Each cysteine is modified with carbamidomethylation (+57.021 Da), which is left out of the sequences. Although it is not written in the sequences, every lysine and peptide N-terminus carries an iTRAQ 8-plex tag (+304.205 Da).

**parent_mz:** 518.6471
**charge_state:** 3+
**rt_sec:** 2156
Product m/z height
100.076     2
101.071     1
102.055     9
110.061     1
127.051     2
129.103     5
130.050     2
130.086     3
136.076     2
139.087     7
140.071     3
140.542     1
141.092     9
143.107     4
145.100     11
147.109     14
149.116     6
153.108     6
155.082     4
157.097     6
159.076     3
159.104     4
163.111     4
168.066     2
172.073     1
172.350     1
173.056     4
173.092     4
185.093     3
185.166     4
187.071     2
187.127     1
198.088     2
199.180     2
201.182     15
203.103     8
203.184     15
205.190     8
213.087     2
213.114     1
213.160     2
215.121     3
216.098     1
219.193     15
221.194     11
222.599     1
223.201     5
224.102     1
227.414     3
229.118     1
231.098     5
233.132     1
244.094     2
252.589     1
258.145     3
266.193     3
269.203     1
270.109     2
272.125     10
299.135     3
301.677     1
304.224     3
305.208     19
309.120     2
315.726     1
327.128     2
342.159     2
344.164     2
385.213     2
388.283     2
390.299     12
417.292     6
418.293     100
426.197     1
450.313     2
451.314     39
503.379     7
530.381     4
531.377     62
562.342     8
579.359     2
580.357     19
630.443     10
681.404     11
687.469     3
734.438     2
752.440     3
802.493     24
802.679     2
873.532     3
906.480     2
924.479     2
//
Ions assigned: 102.055 -> imm(E), 129.103 -> int VG-CO, 155.082 -> int AT-H2O, 157.097 -> int VG, 159.076 -> int DA-CO, 173.056 -> int GD, 173.092 -> int AT, 187.071 -> int DA, 203.103 -> int TE-CO, 213.087 -> int TE-H2O, 213.160 -> int IV, 231.098 -> int TE, 305.208 -> tag ion, 390.299 -> a(1), 418.293 -> b(1), 451.314 -> y(1), 503.379 -> a(2), 531.377 -> b(2), 562.342 -> y(2)-H2O, 580.357 -> y(2), 630.443 -> b(3), 681.404 -> y(3), 687.469 -> b(4), 734.438 -> y(4)-H2O, 752.440 -> y(4), 802.493 -> b(5), 873.532 -> b(6), 906.480 -> y(6)-H2O, 924.479 -> y(6)
Best match: IIVGDATEK
ID confidence: almost certain, 99%
Mods: only the fixed ones
Chemical formula: C55[13C]14H120N16[15N]2O21
Calculated monoisotopic mass: 1552.9286 Da
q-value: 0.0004
Residues the ladder does not order: none

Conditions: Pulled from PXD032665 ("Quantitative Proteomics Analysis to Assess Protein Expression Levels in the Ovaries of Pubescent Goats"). The sample was obtained from Capra hircus. The sample: strain: Anhui white goat; material: ovary; itraq mix: prepubertal and pubertal ovaries. Peptides were produced with trypsin as the protease. Measurements were performed with Q Exactive HF as the instrument.